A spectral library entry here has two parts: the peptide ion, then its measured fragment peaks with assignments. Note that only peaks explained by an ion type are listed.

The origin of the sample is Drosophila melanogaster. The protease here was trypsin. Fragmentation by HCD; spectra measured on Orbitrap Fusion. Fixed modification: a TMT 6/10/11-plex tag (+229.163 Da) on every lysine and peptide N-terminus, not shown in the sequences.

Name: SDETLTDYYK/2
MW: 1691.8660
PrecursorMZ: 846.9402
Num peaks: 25
136.075 5 Imm-Y
230.169 100 tag ion
317.201 12 b1
376.274 50 y1
432.227 42 b2
533.275 10 a3
539.337 23 y2
561.270 24 b3
634.322 8 a4
644.306 6 b4-18
662.317 31 b4
702.400 47 y3
747.407 10 a5
775.401 17 b5
817.428 16 y4
837.932 12 precursor-18^2
876.448 11 b6
918.474 20 y5
973.464 9 b7-18
991.474 67 b7
1031.559 8 y6
1132.606 7 y7
1154.538 16 b8
1261.648 9 y8
1317.602 7 b9
How sure: confident, 99%

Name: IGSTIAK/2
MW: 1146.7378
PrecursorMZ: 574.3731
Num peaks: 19
230.170 100 tag ion
315.258 25 a1
343.253 25 b1
376.275 31 y1
400.275 11 b2
447.312 30 y2
459.312 5 a3
487.306 12 b3
560.359 7 a4
560.396 12 y3
565.366 18 precursor-18^2
588.354 21 b4
661.443 10 y4
673.444 7 a5
683.427 4 b5-18
701.438 18 b5
748.474 10 y5
772.474 16 b6
805.496 53 y6
How sure: confident, 99%

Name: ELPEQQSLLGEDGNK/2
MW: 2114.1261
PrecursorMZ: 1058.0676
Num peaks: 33
227.102 5 internal PE
230.169 75 tag ion
331.217 30 a1
355.160 9 internal PEQ
359.211 100 b1
376.274 20 y1
444.300 24 a2
472.295 57 b2
483.218 6 internal PEQQ
490.317 5 y2
547.338 61 y3
569.348 4 b3
570.250 4 internal PEQQS
662.365 18 y4
670.394 7 a4
698.390 15 b4
791.407 7 y5
798.454 5 a5
826.448 12 b5
848.428 36 y6
954.507 11 b6
961.512 19 y7
1041.538 12 b7
1049.558 4 precursor-17^2
1074.595 8 y8
1136.614 3 b8-18
1154.620 8 b8
1161.627 11 y9
1267.704 4 b9
1268.707 6 b9 isotope
1626.823 3 y13-17
1643.837 6 y13
1644.840 10 y13 isotope
How sure: confident, 99%

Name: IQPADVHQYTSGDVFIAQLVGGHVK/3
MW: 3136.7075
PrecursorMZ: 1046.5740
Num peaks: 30
230.170 70 tag ion
266.124 11 internal HQ
315.258 13 a1
343.253 29 b1
376.274 67 y1
471.311 47 b2
475.343 44 y2
495.781 21 b7^2
559.810 49 b8^2
612.401 23 y3
641.341 23 b9^2
669.422 25 y4
682.860 10 b10-18^2
683.361 12 b10-18^2 isotope
691.865 14 b10^2
726.444 74 y5
754.427 100 b5
821.405 60 b13^2
821.906 72 b13^2 isotope
825.512 52 y6
853.496 59 b6
870.939 27 b14^2
871.441 36 b14^2 isotope
938.596 26 y7
944.474 12 b15^2
944.974 22 b15^2 isotope
990.554 36 b7
1066.654 12 y8
1118.613 13 b8
1137.691 27 y9
How sure: confident, 99%